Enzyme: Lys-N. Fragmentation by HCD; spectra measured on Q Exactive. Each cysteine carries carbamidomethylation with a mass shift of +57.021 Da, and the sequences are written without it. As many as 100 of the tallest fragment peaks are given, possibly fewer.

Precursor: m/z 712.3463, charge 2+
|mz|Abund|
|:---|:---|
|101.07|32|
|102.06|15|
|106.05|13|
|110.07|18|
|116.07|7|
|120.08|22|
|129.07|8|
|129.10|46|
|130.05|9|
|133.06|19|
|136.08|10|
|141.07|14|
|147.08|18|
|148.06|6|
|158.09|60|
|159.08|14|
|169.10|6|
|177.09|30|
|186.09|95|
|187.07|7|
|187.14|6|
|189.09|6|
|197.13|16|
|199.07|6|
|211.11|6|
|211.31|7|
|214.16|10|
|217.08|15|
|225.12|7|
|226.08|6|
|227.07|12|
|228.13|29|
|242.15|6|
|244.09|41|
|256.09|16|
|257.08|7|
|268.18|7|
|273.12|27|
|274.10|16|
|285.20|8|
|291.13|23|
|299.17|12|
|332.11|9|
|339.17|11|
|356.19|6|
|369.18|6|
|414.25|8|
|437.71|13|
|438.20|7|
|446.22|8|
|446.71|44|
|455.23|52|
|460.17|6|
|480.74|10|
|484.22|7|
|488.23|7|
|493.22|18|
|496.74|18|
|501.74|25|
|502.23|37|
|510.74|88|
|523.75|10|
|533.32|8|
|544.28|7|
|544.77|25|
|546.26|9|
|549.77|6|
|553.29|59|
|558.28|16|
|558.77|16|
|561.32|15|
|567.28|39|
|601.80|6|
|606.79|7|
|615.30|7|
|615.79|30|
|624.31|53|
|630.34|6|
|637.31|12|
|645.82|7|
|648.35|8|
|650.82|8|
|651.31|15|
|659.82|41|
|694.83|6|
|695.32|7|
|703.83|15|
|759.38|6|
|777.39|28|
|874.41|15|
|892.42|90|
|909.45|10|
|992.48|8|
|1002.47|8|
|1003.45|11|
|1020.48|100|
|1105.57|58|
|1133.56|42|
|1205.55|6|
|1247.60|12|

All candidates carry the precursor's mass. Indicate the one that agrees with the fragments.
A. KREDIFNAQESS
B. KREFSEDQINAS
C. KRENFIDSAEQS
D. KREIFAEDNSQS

B, peptide KREFSEDQINAS.

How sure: high
Marked peaks: 1020.48 is b_8, 186.09 is int(NA), 892.42 is b_7, 510.74 is b_8^2, 158.09 is int(NA-CO), 1105.57 is a_9, 624.31 is b_10^2, 446.71 is b_7^2, 1133.56 is b_9, 659.82 is b_11^2, 244.09 is int(DQ), 567.28 is b_9^2, 502.23 is b_8-NH3^2, 101.07 is immonium Q, 177.09 is y_2, 615.79 is b_10-NH3^2, 228.13 is int(IN), 777.39 is b_6, 273.12 is y_3-H2O, 501.74 is b_8-H2O^2, 291.13 is y_3, 120.08 is immonium F, 558.77 is b_9-NH3^2, 274.10 is y_3-NH3, 558.28 is b_9-H2O^2, 874.41 is b_7-H2O, 217.08 is int(SE), 102.06 is immonium E, 703.83 is precursor-NH3^2, 561.32 is b_4, 651.31 is b_11-NH3^2, 159.08 is y_2-H2O, 106.05 is y_1, 437.71 is b_7-H2O^2, 1247.60 is b_10, 299.17 is int(INA), 1003.45 is b_8-NH3, 214.16 is int(QI-CO), 332.11 is int(SED), 992.48 is a_8, 1002.47 is b_8-H2O, 648.35 is b_5, 285.20 is b_2, 650.82 is b_11-H2O^2, 533.32 is a_4, 414.25 is b_3, 268.18 is b_2-NH3, 438.20 is b_7-NH3^2, 615.30 is b_10-H2O^2, 242.15 is int(QI), 199.07 is int(SE-H2O), 630.34 is b_5-H2O, 356.19 is int(QIN), 460.17 is int(SEDQ), 759.38 is b_6-H2O, 189.09 is int(SE-CO)